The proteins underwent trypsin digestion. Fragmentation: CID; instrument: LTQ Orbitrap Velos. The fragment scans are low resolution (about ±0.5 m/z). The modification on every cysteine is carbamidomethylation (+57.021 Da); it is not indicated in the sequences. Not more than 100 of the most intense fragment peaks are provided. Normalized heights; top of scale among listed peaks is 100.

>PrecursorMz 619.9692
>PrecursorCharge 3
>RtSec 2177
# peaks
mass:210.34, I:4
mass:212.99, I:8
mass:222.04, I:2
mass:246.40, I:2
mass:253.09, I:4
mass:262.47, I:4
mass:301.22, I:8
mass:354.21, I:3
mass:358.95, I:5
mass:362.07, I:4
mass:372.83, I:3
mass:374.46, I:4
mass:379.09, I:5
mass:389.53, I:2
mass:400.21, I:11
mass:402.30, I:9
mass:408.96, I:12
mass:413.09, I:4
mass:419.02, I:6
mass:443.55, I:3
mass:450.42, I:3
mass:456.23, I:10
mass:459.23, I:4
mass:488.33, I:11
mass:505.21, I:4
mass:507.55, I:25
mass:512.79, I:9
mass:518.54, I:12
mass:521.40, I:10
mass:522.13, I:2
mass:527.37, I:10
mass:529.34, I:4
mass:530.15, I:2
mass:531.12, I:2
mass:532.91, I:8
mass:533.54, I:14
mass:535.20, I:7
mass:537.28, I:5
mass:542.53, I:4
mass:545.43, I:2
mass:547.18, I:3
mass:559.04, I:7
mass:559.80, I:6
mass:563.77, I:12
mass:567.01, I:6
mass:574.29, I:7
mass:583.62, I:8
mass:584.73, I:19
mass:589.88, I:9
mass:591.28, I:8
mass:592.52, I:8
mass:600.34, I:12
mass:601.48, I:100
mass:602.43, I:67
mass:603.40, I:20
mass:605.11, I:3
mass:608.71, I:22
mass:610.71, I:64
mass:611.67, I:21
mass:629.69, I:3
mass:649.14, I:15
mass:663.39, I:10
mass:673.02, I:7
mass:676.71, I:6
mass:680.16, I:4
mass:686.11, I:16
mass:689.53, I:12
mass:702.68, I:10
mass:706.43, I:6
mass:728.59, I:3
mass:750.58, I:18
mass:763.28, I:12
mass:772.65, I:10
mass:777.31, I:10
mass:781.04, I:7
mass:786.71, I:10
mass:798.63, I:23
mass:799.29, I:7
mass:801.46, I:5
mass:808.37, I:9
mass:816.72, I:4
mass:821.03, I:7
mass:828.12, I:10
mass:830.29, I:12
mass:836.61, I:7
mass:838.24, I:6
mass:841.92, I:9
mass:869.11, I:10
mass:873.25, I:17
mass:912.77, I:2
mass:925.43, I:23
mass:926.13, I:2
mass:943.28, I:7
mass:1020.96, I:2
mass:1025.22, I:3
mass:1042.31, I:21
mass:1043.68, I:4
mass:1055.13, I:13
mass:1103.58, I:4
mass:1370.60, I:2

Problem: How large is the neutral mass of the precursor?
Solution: That works out to 1856.886 Da: (m/z − 1.00728) × 3.

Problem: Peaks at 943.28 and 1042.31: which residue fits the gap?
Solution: Delta = 99.03; match: valine (V) (residue mass 99.07).

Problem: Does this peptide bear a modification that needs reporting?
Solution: No modification to report.

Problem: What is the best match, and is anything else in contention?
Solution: APGADDNGTGSVNTLEALR, probability 99%

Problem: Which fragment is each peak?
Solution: 601.48 y5+; 925.43 b11-H2O+; 1042.31 b12+; 750.58 b16++; 686.11 b15++; 600.34 y12-H2O++; 408.96 y7++; 400.21 b9++; 488.33 y4+; 527.37 b6+; 512.79 b12-H2O++; 943.28 b11+; 799.29 b9+; 1370.60 b15+

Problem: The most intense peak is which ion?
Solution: The peak at m/z 601.48 belongs to y5+, i.e. the last 5 residues (LEALR), charge 1+.

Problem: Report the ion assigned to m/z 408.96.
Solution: m/z 408.96 is assigned as y7++, that is, the last 7 residues (NTLEALR), charge 2+.

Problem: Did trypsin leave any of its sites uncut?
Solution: The peptide contains none.

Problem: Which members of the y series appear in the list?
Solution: y4, y5 and y7.